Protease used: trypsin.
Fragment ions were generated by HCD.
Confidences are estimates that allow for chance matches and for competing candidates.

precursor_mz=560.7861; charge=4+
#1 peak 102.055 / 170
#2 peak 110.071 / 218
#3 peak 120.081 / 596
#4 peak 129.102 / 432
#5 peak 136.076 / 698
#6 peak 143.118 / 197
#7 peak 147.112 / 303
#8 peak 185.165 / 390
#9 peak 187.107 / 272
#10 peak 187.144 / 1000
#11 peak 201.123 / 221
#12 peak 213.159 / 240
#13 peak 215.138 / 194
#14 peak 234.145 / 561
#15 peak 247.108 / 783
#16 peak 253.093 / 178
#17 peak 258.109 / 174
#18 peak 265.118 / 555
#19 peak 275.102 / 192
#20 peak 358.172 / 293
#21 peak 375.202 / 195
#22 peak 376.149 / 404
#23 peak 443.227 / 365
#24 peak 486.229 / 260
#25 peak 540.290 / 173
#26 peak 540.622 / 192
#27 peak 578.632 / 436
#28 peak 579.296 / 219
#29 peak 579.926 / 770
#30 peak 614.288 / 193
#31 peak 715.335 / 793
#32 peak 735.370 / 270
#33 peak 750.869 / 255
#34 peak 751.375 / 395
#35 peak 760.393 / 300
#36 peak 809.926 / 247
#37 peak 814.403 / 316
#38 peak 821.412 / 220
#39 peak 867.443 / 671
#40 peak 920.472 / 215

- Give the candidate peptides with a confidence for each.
  EYTLDVYRLSSVVTQHDSK
Match probability: 0.99

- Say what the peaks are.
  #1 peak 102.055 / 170 [a1]
#2 peak 110.071 / 218 [immonium H]
#3 peak 120.081 / 596 [none]
#4 peak 129.102 / 432 [y1-H2O]
#5 peak 136.076 / 698 [immonium Y]
#6 peak 143.118 / 197 [none]
#7 peak 147.112 / 303 [y1]
#8 peak 185.165 / 390 [none]
#9 peak 187.107 / 272 [SV internal]
#10 peak 187.144 / 1000 [TL-CO internal]
#11 peak 201.123 / 221 [LS internal]
#12 peak 213.159 / 240 [none]
#13 peak 215.138 / 194 [TL internal]
#14 peak 234.145 / 561 [y2]
#15 peak 247.108 / 783 [none]
#16 peak 253.093 / 178 [HD internal]
#17 peak 258.109 / 174 [none]
#18 peak 265.118 / 555 [a2]
#19 peak 275.102 / 192 [b2-H2O]
#20 peak 358.172 / 293 [y6++]
#21 peak 375.202 / 195 [none]
#22 peak 376.149 / 404 [b3-H2O]
#23 peak 443.227 / 365 [none]
#24 peak 486.229 / 260 [y4]
#25 peak 540.290 / 173 [y14+++]
#26 peak 540.622 / 192 [y14+++ iso1]
#27 peak 578.632 / 436 [y15+++]
#28 peak 579.296 / 219 [none]
#29 peak 579.926 / 770 [none]
#30 peak 614.288 / 193 [y5]
#31 peak 715.335 / 793 [y6]
#32 peak 735.370 / 270 [none]
#33 peak 750.869 / 255 [none]
#34 peak 751.375 / 395 [none]
#35 peak 760.393 / 300 [y13++]
#36 peak 809.926 / 247 [y14++]
#37 peak 814.403 / 316 [y7]
#38 peak 821.412 / 220 [none]
#39 peak 867.443 / 671 [y15++]
#40 peak 920.472 / 215 [none]

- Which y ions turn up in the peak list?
  y1, y2, y4, y5, y6, y7, y13, y14 and y15.